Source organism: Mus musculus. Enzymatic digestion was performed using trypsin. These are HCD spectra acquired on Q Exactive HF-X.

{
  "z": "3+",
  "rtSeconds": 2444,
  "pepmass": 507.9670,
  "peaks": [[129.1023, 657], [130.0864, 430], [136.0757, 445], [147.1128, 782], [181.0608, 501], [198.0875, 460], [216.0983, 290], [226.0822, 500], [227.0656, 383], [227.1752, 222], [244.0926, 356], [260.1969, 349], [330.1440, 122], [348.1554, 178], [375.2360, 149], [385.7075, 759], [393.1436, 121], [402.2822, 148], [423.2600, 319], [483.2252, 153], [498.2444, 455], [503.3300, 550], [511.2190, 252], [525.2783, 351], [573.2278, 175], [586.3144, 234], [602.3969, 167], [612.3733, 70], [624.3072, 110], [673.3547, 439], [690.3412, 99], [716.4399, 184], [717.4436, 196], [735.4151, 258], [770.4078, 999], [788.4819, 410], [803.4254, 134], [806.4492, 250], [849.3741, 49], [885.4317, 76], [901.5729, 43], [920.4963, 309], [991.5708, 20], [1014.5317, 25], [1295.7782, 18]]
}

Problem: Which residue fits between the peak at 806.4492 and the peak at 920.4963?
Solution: Taking the difference yields 114.0471, in agreement with asparagine (N), residue mass 114.0429.

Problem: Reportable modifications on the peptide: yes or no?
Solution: Yes, this peptide carries cyclisation to pyroglutamate on the N-terminus.

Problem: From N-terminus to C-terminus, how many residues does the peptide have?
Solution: Residue count: 14.

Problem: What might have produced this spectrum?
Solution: [-17.0265]-QGLSRPLANVTVRK, 99%

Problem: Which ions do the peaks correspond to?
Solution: {"147.1128": "y1", "402.2822": "y3", "503.3300": "y4", "602.3969": "y5", "716.4399": "y6", "525.2783": "b5", "735.4151": "b7", "806.4492": "b8", "920.4963": "b9", "129.1023": "y1-H2O", "130.0864": "y1-NH3"}